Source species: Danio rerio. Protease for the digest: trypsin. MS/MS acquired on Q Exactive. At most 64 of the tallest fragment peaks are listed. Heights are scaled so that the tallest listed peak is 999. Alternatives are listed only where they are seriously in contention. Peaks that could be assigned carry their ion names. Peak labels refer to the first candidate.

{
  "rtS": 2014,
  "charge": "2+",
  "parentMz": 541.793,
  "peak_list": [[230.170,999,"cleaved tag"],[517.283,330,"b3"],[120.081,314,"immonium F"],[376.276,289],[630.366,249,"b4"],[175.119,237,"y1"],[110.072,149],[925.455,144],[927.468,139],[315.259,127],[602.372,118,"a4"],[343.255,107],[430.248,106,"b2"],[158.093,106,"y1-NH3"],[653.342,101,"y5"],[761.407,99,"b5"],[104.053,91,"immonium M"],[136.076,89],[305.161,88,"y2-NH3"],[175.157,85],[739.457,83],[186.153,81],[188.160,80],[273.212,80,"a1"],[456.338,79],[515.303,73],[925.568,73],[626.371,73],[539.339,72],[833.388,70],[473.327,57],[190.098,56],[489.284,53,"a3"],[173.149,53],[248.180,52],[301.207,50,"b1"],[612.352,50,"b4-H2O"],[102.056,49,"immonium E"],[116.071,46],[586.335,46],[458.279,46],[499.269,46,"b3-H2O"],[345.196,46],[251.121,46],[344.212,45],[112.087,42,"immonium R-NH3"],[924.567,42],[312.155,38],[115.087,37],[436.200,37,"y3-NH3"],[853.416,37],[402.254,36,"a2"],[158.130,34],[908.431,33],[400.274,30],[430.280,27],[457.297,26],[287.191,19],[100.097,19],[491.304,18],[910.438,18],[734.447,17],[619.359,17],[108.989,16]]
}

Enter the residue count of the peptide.
7 residues long.

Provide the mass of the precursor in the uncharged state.
The expression (m/z − 1.00728) × 2 evaluates to 1081.571 Da.

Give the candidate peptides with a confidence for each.
[TMT6plex]-AESLMFR, very strong, 99%